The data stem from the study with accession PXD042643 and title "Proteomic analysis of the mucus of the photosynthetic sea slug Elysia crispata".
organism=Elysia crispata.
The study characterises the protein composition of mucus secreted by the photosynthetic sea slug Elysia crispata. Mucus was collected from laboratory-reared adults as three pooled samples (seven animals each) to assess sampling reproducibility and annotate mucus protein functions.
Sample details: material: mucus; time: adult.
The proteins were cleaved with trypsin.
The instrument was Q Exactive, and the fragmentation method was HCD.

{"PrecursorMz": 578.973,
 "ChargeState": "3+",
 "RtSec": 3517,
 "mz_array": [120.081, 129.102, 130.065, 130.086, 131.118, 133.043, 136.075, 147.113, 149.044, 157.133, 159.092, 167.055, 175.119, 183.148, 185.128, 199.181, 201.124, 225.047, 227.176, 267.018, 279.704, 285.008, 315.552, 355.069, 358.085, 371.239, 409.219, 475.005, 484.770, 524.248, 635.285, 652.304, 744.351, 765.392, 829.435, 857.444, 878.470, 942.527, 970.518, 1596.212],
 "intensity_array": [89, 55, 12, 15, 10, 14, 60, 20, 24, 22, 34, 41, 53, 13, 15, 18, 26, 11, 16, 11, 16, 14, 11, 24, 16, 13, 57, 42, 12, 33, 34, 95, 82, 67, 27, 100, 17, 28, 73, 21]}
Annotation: 175.119 (y1 +R); 409.219 (y3 +FS); 524.248 (y4 +D); 652.304 (y5 +Q); 765.392 (y6 +L); 878.470 (y7 +L); 201.124 (b2 +LS); 744.351 (b6); 857.444 (b7 +L); 970.518 (b8 +L); 635.285 (y5-NH3); 829.435 (a7); 942.527 (a8); 199.181 (LL-CO internal); 227.176 (LL internal); 120.081 (Imm-F)
Matches:
1. LSREEELLLQDFSR - 99%
Chemical formula: C75H123N21O26
Explained intensity: 61%
Bond coverage: 8 of 13
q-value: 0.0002
Measured neutral mass: 1733.897 Da